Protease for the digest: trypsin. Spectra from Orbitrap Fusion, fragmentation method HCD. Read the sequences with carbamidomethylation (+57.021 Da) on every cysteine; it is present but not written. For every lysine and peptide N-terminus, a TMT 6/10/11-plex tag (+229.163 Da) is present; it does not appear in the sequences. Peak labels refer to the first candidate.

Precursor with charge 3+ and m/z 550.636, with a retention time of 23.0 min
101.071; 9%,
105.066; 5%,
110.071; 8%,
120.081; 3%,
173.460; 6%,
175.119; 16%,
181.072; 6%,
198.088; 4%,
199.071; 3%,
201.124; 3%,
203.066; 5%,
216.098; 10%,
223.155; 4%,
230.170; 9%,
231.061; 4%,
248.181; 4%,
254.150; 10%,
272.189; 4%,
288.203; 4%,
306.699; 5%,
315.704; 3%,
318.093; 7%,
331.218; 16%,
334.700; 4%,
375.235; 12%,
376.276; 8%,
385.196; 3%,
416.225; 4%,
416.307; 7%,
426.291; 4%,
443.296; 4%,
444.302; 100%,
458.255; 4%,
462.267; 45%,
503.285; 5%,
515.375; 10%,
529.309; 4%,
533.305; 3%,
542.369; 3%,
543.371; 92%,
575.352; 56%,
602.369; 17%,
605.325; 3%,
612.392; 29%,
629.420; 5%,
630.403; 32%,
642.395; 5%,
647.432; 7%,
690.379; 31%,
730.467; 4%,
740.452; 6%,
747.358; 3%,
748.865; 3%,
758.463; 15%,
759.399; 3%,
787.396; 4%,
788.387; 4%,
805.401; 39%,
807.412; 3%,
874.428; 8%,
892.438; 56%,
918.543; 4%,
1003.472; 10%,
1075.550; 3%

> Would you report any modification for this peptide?
Yes, it is modified: deamidation on N7.

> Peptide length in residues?
Its length is 13 residues.

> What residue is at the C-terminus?
R = arginine.

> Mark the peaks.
[(175.119, "y1 +R"), (288.203, "y2 +L"), (375.235, "y3 +S"), (462.267, "y4 +S"), (575.352, "y5 +L"), (690.379, "y6 +D"), (805.401, "y7 +N(+0.98)"), (892.438, "y8 +S"), (331.218, "b1 +T"), (444.302, "b2 +L"), (543.371, "b3 +V"), (630.403, "b4 +S"), (758.463, "b5 +Q"), (1075.550, "b8 +SN(+0.98)D"), (787.396, "y7-H2O"), (788.387, "y7-NH3"), (874.428, "y8-H2O"), (1003.472, "y9-NH3"), (426.291, "b2-H2O"), (612.392, "b4-H2O"), (740.452, "b5-H2O"), (416.307, "a2"), (515.375, "a3"), (730.467, "a5"), (198.088, "int. SQ-H2O"), (201.124, "int. LS"), (203.066, "int. SN(+0.98)"), (216.098, "int. SQ"), (231.061, "int. N(+0.98)D"), (318.093, "int. SN(+0.98)D"), (101.071, "imm Q"), (230.170, "intact tag")]

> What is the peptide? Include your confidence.
1) TLVSQSN(+0.98)DLSSLR (prob. 0.99)

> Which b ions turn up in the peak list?
b1, b2, b3, b4, b5 and b8.

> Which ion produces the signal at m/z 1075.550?
m/z 1075.550: b8, the first 8 residues (TLVSQSND), charge 1+.

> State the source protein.
Sperm acrosome-associated protein 9 (SPACA9, Q96E40), residues 102 to 114.

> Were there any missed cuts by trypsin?
There are none.